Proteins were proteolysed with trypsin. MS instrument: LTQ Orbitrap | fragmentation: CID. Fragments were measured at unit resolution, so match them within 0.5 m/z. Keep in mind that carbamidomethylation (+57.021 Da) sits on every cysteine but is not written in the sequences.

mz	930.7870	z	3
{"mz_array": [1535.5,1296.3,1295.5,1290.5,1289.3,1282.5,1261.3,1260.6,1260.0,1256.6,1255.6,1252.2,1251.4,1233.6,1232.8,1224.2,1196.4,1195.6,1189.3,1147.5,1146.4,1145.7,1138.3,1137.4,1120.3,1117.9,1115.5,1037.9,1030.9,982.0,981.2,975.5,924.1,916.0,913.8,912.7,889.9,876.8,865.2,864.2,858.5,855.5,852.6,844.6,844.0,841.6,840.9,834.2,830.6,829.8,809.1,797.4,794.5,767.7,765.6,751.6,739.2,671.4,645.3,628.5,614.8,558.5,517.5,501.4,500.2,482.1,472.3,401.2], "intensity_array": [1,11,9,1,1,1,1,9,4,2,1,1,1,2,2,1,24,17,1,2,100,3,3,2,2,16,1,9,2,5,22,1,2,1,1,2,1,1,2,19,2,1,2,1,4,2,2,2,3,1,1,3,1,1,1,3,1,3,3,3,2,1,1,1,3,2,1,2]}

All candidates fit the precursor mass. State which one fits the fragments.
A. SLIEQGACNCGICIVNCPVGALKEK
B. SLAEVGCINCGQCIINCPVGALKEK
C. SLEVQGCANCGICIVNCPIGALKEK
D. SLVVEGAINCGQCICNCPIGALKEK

B (SLAEVGCINCGQCIINCPVGALKEK). Looking at matched b and y ions, we get 9 for A, 22 for B, 10 for C and 6 for D.

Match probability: 99%
Assigned peaks:
482.1: b5-H2O
500.2: b5
614.8: y11++
671.4: y12++
751.6: y13++
797.4: y21+++
844.0: y15++
864.2: y23+++
981.2: y17++
1037.9: y18++
1117.9: y19++
1146.4: y20++
1195.6: y21++
1260.6: y22++
1295.5: y23++